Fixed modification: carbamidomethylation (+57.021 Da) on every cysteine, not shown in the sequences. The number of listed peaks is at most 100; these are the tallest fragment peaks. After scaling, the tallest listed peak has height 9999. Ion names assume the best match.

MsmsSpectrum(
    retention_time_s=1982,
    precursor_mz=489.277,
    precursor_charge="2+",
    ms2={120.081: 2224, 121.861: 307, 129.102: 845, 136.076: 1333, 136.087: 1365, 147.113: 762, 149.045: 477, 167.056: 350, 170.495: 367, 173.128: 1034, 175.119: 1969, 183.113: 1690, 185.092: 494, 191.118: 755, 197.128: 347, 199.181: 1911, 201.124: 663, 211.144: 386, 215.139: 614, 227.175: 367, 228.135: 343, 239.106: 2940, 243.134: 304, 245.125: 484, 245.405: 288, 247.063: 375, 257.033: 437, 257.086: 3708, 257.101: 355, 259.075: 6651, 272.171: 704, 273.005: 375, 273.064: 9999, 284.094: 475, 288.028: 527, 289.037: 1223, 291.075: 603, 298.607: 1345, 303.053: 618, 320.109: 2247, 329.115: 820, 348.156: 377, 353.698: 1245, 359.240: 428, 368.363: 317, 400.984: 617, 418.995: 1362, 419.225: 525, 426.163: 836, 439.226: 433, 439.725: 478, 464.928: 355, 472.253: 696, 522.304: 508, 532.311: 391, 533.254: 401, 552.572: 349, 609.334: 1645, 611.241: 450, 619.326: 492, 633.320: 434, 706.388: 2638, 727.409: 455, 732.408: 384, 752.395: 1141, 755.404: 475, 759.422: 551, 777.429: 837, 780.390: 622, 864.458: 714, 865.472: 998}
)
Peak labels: y1 = 175.12, y3 = 359.24, y4 = 522.30, y5 = 609.33, y6 = 706.39, y6++ = 353.70, y7 = 777.43, y8 = 864.46, b2 = 201.12, y7-H2O = 759.42, b2-H2O = 183.11, a2 = 173.13, internal PSY = 348.16, imm Y = 136.08
Likeliest peptide: LSAPSYLAR
Match probability: 99%
Other contenders: none close
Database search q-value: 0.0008; Protein: Protein salvador homolog 1 (SAV1, Q9H4B6); Organism: Homo sapiens; Neutral mass: 976.539 Da; Residues the ladder does not order: L7-A8

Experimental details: Sample organism: Homo sapiens. Sample details: strain: SMS-CTR; material: rhabdomyosarcoma cell line; genotype: HRAS Q61K mutant; extract: multiplexed kinase inhibitor bead enrichment. Proteolysis was carried out with trypsin. Data were collected with HCD fragmentation on Q Exactive HF.